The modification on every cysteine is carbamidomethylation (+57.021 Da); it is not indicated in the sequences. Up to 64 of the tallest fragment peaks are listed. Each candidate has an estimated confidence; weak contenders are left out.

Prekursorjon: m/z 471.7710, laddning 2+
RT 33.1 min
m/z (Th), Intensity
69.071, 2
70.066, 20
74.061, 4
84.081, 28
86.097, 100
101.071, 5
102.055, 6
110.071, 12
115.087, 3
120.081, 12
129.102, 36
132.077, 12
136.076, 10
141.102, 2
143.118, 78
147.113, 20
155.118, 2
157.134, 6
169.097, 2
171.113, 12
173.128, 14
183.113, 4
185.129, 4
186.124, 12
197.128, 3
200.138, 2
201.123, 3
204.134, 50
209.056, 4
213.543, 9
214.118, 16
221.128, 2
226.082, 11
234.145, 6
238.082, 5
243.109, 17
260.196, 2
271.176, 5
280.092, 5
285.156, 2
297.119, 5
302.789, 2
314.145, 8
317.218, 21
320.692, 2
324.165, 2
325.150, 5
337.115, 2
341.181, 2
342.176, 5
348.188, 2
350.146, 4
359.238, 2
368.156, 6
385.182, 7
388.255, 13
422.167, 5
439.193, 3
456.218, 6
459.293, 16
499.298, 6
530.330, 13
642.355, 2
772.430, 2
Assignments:
- y1 +K, 147.113
- y2 +G, 204.134
- y3 +I, 317.218
- y4 +A, 388.255
- y5 +A, 459.293
- y6 +A, 530.330
- y8 +NQ, 772.430
- b2 +GL, 171.113
- b3 +N, 285.156
- y1-18, 129.102
- y2-18, 186.124
- a2, 143.118
- AI-28 internal, 157.134
- AI internal, 185.129
- AAA internal, 214.118
- NQ internal, 243.109
- NQA internal, 314.145
- QAAA internal, 342.176
- NQAA internal, 385.182
- imm. K-17, 84.081
- imm. L/I, 86.097
- imm. Q, 101.071
Best match: GLNQAAAIGK
Chance of being right: 99%
PTMs: none
Formula: C40H71N13O13
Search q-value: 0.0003
Source protein: Ribokinase (RBK1, P25332)
Neutral mass: 941.527 Da
Residues whose order the peaks leave open: G1-L2

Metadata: The sample under study is from Saccharomyces cerevisiae. Experimental condition: medium: YPD. Digestion of the proteins employed trypsin. Instrument: Q Exactive HF.